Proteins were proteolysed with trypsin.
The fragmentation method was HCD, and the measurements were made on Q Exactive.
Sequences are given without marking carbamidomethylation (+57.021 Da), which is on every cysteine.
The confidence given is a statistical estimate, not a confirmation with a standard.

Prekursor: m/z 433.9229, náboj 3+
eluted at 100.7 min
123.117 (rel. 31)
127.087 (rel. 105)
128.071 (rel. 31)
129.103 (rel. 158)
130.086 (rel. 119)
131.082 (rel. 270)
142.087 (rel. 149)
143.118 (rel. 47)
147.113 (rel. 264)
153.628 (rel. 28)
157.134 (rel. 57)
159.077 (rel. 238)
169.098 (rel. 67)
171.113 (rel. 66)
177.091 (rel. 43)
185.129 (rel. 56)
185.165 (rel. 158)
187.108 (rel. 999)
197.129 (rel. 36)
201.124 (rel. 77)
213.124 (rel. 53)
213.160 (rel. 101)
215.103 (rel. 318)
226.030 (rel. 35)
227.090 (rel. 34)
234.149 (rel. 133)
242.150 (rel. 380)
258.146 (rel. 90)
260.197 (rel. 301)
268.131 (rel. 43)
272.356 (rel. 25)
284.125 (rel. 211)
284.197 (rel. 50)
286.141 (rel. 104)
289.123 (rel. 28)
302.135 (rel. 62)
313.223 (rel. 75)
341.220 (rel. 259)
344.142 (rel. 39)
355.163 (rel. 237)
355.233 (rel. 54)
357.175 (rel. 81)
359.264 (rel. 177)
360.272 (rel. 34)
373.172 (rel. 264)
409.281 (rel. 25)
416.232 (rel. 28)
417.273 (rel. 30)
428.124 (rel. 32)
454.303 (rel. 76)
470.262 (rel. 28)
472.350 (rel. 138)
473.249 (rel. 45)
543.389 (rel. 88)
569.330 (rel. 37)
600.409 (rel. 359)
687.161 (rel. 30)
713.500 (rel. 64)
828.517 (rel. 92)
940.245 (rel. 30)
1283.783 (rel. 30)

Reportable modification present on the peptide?
No, nothing to report.

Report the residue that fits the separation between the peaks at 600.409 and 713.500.
Peak-to-peak difference 113.091; matches leucine or isoleucine (L/I), residue mass 113.084.

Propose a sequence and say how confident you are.
DVSAVDLGAIVIK - 99%

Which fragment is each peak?
- y1, 147.113
- y2, 260.197
- y3, 359.264
- y4, 472.350
- y5, 543.389
- y6, 600.409
- y7, 713.500
- y8, 828.517
- b2, 215.103
- b3, 302.135
- b4, 373.172
- y1-H2O, 129.103
- y1-NH3, 130.086
- b3-H2O, 284.125
- b4-H2O, 355.163
- a2, 187.108
- internal SA-CO, 131.082
- internal AV-CO, 143.118
- internal AI-CO, 157.134
- internal SA, 159.077
- internal AV, 171.113
- internal AI, 185.129
- internal IV-CO, 185.165
- internal IV, 213.160
- internal LGA, 242.150
- internal VSA, 258.146
- internal AIV, 284.197
- internal AVD, 286.141
- internal GAIV, 341.220
- internal LGAI, 355.233
- internal DLGA, 357.175

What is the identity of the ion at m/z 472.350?
The identity of the m/z 472.350 peak is y4: the last 4 residues (IVIK), charge 1+.

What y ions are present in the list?
y1, y2, y3, y4, y5, y6, y7 and y8.